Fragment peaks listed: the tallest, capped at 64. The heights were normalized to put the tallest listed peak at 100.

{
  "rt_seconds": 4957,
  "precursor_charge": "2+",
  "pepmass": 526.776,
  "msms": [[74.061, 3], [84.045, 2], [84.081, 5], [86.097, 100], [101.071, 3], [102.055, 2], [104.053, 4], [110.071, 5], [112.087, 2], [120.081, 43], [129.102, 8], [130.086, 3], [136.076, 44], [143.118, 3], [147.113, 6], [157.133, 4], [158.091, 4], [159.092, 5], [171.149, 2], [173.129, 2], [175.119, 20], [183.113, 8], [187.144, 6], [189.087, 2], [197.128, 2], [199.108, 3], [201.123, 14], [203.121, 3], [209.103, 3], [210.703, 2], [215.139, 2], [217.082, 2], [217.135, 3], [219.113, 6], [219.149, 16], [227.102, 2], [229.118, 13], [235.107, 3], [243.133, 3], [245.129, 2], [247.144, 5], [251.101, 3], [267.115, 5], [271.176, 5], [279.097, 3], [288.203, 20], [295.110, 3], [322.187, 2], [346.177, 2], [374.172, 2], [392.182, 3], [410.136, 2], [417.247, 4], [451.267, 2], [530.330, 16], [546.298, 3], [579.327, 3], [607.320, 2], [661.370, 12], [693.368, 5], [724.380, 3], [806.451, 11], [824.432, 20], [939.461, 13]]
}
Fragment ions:
86.097	immonium L/I
136.076	immonium Y
288.203	y2
175.119	y1
824.432	y6
530.330	y4
201.123	a2
229.118	b2
939.461	y7
661.370	y5
267.115	int. YM-CO
271.176	y2-NH3
104.053	immonium M
158.091	y1-NH3
417.247	y3
279.097	int. DY
295.110	int. YM
243.133	int. LE
251.101	int. DY-CO
392.182	b3
217.135	int. ML-CO
410.136	int. DYM
215.139	int. LE-CO
322.187	y5-H2O++
84.045	immonium E-H2O
245.129	int. ML
374.172	b3-H2O
112.087	immonium R-NH3
102.055	immonium E
Assignment: IDYMLELR
Assignment confidence: 0.99
Mods: none
Elemental formula: C47H77N11O14S
Theoretical neutral mass: 1051.5372 Da
Matched intensity: 64%
Backbone bonds with an ion: 7 of 7
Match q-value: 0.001
Measured neutral mass: 1051.537 Da

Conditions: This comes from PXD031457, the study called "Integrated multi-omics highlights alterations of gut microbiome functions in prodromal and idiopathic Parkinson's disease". Recorded for this sample: organism: human gut metagenome; material: feces. Protease used: trypsin. Mass spectrometer: Q Exactive HF.